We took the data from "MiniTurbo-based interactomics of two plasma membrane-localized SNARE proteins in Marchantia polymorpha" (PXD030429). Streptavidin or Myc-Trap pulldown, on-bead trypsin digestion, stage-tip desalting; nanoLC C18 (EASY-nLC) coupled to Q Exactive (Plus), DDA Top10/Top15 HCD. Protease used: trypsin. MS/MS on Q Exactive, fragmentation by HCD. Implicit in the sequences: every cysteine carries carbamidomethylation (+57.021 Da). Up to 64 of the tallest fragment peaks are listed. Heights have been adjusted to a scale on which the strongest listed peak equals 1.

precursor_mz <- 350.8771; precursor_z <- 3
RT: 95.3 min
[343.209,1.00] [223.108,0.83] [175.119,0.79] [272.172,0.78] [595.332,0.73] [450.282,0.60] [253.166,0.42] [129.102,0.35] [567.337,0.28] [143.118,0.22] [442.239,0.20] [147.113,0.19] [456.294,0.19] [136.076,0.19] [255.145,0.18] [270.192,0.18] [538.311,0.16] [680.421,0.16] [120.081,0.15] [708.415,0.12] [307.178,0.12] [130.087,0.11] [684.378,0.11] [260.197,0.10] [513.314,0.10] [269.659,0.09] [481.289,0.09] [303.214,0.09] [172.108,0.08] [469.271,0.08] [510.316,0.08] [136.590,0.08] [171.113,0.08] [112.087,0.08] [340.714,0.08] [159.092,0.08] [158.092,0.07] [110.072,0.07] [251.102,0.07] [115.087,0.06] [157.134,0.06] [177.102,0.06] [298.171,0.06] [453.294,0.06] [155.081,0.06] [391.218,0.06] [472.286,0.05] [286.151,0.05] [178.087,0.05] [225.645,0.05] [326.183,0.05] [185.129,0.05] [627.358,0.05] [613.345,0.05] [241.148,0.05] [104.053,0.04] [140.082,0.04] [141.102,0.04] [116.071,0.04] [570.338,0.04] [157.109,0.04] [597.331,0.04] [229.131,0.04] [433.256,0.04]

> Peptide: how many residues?
Peptide length = 11 residues.

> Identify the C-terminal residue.
R, that is, arginine.

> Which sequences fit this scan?
LRPGGGGLAPR
Conf.: 99%
Competing matches: none

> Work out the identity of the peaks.
imm. R-NH3	112.09
y2++	136.59
GL-CO internal	143.12
PG internal	155.08
y1-H2O+	157.11
LA-CO internal	157.13
y1-NH3+	158.09
GL internal	171.11
y3++	172.11
y1+	175.12
LA internal	185.13
b5++	241.15
b2-NH3+	253.17
y2-NH3+	255.15
b6++	269.66
b2+	270.19
y2+	272.17
b7++	298.17
y3-NH3+	326.18
y3+	343.21
y9++	391.22
a5+	453.29
y4+	456.29
y10++	469.27
b5+	481.29
a6+	510.32
y5+	513.31
b6+	538.31
a7+	567.34
y6+	570.34
b7+	595.33
y7+	627.36
a8+	680.42
y8+	684.38
b8+	708.42

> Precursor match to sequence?
Calculated m/z 350.8771 implies an error of +0.1 ppm.

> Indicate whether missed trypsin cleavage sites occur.
No missed cleavages.